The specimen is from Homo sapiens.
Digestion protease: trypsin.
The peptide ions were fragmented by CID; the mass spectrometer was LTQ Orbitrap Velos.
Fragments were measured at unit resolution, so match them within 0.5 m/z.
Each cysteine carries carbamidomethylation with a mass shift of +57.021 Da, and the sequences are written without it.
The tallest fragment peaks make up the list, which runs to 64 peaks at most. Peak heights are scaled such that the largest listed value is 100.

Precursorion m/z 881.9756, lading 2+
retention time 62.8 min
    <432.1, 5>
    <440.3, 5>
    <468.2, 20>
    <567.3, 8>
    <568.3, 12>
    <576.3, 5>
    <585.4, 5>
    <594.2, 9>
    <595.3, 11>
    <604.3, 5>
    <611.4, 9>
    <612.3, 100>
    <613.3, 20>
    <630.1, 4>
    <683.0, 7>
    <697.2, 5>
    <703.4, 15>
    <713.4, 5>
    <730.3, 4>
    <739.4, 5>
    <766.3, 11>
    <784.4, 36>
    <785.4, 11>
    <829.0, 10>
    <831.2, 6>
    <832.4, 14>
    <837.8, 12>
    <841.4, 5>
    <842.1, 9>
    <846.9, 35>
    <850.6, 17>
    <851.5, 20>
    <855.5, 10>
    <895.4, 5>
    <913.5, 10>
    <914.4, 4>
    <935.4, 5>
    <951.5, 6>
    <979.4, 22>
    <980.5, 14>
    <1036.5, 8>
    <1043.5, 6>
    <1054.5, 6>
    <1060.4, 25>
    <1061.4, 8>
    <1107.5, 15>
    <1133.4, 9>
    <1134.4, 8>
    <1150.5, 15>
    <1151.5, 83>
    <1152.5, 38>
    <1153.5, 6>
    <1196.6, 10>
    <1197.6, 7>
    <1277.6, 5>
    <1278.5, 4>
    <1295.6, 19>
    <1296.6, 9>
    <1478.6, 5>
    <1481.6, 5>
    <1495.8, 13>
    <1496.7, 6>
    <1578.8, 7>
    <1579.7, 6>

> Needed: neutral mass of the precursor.
1761.937 Da = 2 × (m/z − 1.00728).

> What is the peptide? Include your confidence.
TR[+10.0083]AEVK[+8.0142]FEGDTLVNR[+10.0083]
Estimated probability: 0.99

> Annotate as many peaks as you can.
* 612.3 = y5
* 1151.5 = b10
* 1152.5 = b10 M+1
* 784.4 = y7
* 1060.4 = y9
* 979.4 = b8
* 613.3 = y5 M+1
* 468.2 = b4
* 1295.6 = y11
* 703.4 = b6
* 832.4 = b7-H2O
* 980.5 = b8 M+1
* 1495.8 = y13
* 595.3 = y5-NH3
* 766.3 = y7-H2O
* 785.4 = y7 M+1
* 1196.6 = y10
* 913.5 = y8
* 594.2 = y5-H2O
* 1296.6 = y11 M+1
* 1061.4 = y9 M+1
* 567.3 = b5
* 1036.5 = b9
* 1578.8 = b14
* 1197.6 = y10 M+1
* 1579.7 = b14 M+1
* 1496.7 = y13 M+1
* 951.5 = a8
* 1043.5 = y9-NH3
* 440.3 = a4
* 1277.6 = y11-H2O
* 739.4 = y13-H2O^2+
* 895.4 = y8-H2O
* 914.4 = y8 M+1
* 1278.5 = y11-H2O M+1